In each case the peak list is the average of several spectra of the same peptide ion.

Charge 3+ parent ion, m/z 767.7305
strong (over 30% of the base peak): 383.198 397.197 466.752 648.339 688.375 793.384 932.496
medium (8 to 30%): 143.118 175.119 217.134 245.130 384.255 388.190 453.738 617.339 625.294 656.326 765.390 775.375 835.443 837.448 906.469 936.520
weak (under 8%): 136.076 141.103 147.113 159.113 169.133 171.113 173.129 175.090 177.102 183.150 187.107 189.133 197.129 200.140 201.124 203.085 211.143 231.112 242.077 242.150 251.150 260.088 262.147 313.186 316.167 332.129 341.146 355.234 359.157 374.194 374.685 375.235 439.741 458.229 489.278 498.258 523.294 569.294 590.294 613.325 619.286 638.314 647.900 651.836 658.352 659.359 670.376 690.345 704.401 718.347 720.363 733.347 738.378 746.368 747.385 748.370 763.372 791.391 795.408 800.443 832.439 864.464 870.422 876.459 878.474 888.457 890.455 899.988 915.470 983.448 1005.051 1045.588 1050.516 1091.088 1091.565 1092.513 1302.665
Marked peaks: y1 +R 175.119, y3 +IS 375.235, y4 +N 489.278, y5 +Q 617.339, y6 +A 688.375, y7 +F 835.443, y8 +P 932.496, y8++ 466.752, y9 +L 1045.588, y9++ 523.294, y8-NH3 915.470, int. PFA 316.167
Best candidate: SGVRSVM[Oxidation]IDASHLPFAQNISR (secure)
Chemical formula: C98H161N31O31S
Theoretical neutral mass: 2300.1695 Da
Share of listed intensity explained: 31%
Cleavages seen: 8 of 20
Protein match: D-tagatose-1,6-bisphosphate aldolase subunit GatY (gatY, P0C8J6)
Location: 96-116

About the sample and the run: Organism: Escherichia coli. Fragmentation type: HCD.